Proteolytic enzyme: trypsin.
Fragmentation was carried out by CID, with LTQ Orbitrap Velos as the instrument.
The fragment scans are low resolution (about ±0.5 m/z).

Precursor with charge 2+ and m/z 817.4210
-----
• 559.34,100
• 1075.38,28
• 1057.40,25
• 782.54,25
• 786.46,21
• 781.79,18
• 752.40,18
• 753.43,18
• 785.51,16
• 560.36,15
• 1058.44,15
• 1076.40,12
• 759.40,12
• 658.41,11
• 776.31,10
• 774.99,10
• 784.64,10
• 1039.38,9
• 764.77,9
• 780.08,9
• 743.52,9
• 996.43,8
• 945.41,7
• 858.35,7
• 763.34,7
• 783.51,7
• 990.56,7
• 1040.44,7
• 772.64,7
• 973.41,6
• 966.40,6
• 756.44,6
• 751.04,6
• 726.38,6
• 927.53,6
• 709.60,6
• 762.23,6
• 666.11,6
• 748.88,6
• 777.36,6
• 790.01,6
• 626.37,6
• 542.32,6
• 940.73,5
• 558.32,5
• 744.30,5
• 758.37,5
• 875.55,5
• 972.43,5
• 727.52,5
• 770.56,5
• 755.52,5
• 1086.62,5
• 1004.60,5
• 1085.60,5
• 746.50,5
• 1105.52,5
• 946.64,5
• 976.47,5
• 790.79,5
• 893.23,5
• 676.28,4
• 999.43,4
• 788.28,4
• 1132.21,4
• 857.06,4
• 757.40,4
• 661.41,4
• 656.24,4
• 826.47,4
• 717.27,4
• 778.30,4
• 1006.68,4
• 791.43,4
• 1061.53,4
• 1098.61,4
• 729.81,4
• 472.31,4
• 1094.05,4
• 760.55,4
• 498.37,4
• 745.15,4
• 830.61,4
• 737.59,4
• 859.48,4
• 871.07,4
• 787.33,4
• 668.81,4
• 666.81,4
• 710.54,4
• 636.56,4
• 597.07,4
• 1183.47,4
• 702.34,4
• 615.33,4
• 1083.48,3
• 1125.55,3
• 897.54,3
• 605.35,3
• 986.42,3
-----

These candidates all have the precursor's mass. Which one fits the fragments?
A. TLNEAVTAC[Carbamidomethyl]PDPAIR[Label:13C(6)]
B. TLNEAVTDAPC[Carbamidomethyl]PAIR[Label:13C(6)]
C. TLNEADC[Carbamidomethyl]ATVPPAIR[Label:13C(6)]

Answer: C

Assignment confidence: 0.99
Fragment matches: 559.34 -> y5 | 560.36 -> y5 isotope | 658.41 -> y6 | 759.40 -> y7 | 760.55 -> y7 isotope | 776.31 -> a7 | 976.47 -> b9 | 990.56 -> y9 | 1057.40 -> b10-H2O | 1075.38 -> b10 | 1076.40 -> b10 isotope | 1105.52 -> y10